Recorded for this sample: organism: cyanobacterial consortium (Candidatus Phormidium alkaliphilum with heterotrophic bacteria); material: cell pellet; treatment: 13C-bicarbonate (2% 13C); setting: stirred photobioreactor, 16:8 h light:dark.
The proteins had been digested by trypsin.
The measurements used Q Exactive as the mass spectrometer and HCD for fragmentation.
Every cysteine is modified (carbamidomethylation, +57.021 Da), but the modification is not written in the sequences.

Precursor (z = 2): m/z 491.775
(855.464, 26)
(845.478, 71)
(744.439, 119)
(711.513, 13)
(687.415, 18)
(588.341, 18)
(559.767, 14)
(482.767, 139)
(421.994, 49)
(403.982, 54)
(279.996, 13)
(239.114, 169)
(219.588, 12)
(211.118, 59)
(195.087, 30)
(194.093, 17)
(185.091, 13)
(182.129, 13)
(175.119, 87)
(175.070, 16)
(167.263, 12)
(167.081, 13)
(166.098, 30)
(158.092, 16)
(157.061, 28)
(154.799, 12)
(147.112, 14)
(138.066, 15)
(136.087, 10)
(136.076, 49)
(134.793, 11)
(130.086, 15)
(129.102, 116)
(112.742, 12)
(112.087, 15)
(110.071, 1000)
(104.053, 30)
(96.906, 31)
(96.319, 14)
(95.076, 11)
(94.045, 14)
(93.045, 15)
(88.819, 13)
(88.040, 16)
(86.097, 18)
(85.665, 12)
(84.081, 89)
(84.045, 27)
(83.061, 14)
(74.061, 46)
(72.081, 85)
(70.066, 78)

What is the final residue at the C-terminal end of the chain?
R = arginine.

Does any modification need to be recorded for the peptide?
None.

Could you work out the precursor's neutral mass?
Applying (m/z − 1.00728) × 2 yields 981.535 Da.

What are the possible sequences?
HTGVQTLAR - 98%

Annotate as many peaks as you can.
y1 (175.119), y5 (588.341), y6 (687.415), y7 (744.439), y8 (845.478), b2 (239.114), y1-NH3 (158.092), a2 (211.118), p-H2O(2+) (482.767), imm(V) (72.081), imm(T) (74.061), imm(Q-NH3) (84.045), imm(L/I) (86.097), imm(H) (110.071), imm(R-NH3) (112.087)

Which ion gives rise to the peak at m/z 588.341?
m/z 588.341 = y5; the last 5 residues (QTLAR), charge 1+.

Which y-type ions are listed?
y1, y5, y6, y7 and y8.

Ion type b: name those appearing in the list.
b2.

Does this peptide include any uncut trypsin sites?
No.